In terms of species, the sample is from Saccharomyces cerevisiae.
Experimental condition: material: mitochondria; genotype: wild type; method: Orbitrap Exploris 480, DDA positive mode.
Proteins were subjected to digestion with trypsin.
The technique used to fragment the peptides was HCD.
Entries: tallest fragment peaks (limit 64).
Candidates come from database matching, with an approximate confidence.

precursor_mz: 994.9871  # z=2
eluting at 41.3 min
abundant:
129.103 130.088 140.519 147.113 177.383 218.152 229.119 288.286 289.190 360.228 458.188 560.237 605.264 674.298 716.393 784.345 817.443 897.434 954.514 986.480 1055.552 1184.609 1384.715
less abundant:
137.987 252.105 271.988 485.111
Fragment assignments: 147.11 (y(1) +K); 218.15 (y(2) +A); 289.19 (y(3) +A); 360.23 (y(4) +A); 716.39 (y(7) +DIQ); 817.44 (y(8) +T); 954.51 (y(9) +H); 1055.55 (y(10) +T); 1184.61 (y(11) +E); 1384.72 (y(13) +SL); 229.12 (b(2) +LD); 458.19 (b(4) +DN); 605.26 (b(5) +F); 129.10 (y(1)-18); 130.09 (y(1)-17); 986.48 (parent-17^2+)
Best candidate: LDDNFSLETHTDIQAAAK (confidence 99%)
Modified residues: none | Mass error: +5.5 ppm | Explained intensity: 74% | Bond coverage: 12 of 17 | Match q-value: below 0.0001 | Protein's organism: Saccharomyces cerevisiae | Neutral mass: 1987.960 Da | Order not shown by the fragments: L1-D2, D3-N4, S6-L7, D12-Q14